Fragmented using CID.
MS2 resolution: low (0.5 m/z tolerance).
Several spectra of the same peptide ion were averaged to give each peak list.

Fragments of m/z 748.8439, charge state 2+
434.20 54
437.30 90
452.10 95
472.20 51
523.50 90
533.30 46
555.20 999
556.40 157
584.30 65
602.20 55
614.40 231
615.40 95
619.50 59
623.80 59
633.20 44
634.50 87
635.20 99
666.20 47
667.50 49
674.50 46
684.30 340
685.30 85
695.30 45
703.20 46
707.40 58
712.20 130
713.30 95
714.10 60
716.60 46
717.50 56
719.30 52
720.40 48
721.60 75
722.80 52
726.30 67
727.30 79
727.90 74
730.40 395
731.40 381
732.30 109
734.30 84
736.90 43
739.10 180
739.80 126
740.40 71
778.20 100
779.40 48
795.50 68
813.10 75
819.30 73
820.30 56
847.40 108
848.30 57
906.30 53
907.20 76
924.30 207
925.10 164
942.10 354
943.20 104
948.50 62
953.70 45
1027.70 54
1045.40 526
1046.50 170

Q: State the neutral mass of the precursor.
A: Subtract 1.00728 from the m/z and multiply the result by 2: 1495.673 Da.

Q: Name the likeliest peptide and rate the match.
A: YSSNPTYEPPWR, 0.99

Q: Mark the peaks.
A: 555.20 -> y4, 684.30 -> y5, 847.40 -> y6, 1045.40 -> y8, 452.10 -> b4, 633.20 -> b6-NH3, 924.30 -> b8-H2O, 739.80 -> parent-H2O 2+, 685.30 -> y5 isotope, 848.30 -> y6 isotope, 1046.50 -> y8 isotope

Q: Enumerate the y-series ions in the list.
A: y4, y5, y6 and y8.

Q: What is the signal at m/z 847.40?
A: Peak at m/z 847.40, assigned y6: the last 6 residues (YEPPWR), charge 1+.